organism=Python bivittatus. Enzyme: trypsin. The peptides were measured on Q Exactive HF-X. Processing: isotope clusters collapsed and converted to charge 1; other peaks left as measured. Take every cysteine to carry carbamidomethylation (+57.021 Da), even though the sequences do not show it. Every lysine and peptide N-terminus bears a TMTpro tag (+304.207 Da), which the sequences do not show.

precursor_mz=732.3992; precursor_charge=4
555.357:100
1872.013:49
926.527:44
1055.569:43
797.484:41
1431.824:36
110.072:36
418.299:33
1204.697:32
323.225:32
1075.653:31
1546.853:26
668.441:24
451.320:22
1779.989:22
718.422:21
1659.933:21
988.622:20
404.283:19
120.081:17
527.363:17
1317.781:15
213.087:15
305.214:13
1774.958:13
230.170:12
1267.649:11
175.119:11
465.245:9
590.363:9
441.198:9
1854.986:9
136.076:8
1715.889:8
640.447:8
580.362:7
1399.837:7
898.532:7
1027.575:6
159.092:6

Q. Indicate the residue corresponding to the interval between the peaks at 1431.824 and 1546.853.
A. gap=115.029; residue=aspartate (D); residue mass=115.027

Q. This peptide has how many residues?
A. 20 amino acid residues.

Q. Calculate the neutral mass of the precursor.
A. It comes to 2925.568 Da, via (m/z − 1.00728) × 4.

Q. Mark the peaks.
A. b2 at 555.357, y14 at 1872.013, b5 at 926.527, b6 at 1055.569, b4 at 797.484, y10 at 1431.824, immonium H at 110.072, b1 at 418.299, y8 at 1204.697, y7 at 1075.653, y11 at 1546.853, b3 at 668.441, y12 at 1659.933, y6 at 988.622, a2 at 527.363, y9 at 1317.781, internal-PD at 213.087, intact tag at 305.214, y13 at 1774.958, b8 at 1267.649, y1 at 175.119, internal-PDLD at 441.198, y14-NH3 at 1854.986, a3 at 640.447, a5 at 898.532, a6 at 1027.575

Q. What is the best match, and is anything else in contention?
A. LHIEEEPDLDNLESPVANKR 0.99

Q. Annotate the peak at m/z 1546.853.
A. m/z 1546.853, ion y11, the last 11 residues (DNLESPVANKR), charge 1+.

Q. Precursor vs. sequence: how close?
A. Theory gives m/z 732.3996; the error is then -0.5 ppm.